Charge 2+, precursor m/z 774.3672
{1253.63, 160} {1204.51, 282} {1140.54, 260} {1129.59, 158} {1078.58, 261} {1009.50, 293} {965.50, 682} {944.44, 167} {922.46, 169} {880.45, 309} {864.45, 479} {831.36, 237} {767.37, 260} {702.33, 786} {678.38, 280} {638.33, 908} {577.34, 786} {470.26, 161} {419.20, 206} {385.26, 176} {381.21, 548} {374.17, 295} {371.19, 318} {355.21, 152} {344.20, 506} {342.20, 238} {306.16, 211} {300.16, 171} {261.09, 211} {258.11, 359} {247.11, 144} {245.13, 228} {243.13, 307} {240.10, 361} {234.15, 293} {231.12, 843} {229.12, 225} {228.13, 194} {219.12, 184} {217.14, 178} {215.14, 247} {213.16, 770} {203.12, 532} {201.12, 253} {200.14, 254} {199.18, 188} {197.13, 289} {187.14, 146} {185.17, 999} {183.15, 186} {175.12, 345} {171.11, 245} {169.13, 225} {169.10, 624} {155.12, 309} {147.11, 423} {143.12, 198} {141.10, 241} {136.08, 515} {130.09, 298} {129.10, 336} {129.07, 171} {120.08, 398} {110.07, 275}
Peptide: VMLMELEPGEPM(ox)R
Match confidence: 0.99
Precursor error: +0.3 ppm
Matched intensity: 27%
Bond coverage: 7 of 12
From protein: Phosphotransferase (hxk-2, Q9XU15)
Precursor neutral mass: 1546.720 Da
What each peak is:
{1253.63, 160} [none] {1204.51, 282} [none] {1140.54, 260} [y10-64] {1129.59, 158} [none] {1078.58, 261} [none] {1009.50, 293} [y9-64] {965.50, 682} [none] {944.44, 167} [y8] {922.46, 169} [none] {880.45, 309} [y8-64] {864.45, 479} [none] {831.36, 237} [y7] {767.37, 260} [y7-64] {702.33, 786} [y6] {678.38, 280} [none] {638.33, 908} [y6-64] {577.34, 786} [none] {470.26, 161} [none] {419.20, 206} [y3] {385.26, 176} [none] {381.21, 548} [none] {374.17, 295} [none] {371.19, 318} [none] {355.21, 152} [y3-64] {344.20, 506} [b3] {342.20, 238} [none] {306.16, 211} [none] {300.16, 171} [none] {261.09, 211} [none] {258.11, 359} [none] {247.11, 144} [none] {245.13, 228} [none] {243.13, 307} [none] {240.10, 361} [none] {234.15, 293} [none] {231.12, 843} [b2] {229.12, 225} [none] {228.13, 194} [none] {219.12, 184} [none] {217.14, 178} [none] {215.14, 247} [none] {213.16, 770} [none] {203.12, 532} [a2] {201.12, 253} [none] {200.14, 254} [none] {199.18, 188} [none] {197.13, 289} [none] {187.14, 146} [none] {185.17, 999} [none] {183.15, 186} [none] {175.12, 345} [y1] {171.11, 245} [none] {169.13, 225} [none] {169.10, 624} [none] {155.12, 309} [none] {147.11, 423} [none] {143.12, 198} [none] {141.10, 241} [none] {136.08, 515} [none] {130.09, 298} [none] {129.10, 336} [none] {129.07, 171} [none] {120.08, 398} [none] {110.07, 275} [none]

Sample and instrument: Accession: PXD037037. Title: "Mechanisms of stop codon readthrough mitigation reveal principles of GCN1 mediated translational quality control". Species listed for the study: Caenorhabditis elegans and Homo sapiens. Enzyme: trypsin. The instrument was Q Exactive HF, and the fragmentation method was HCD.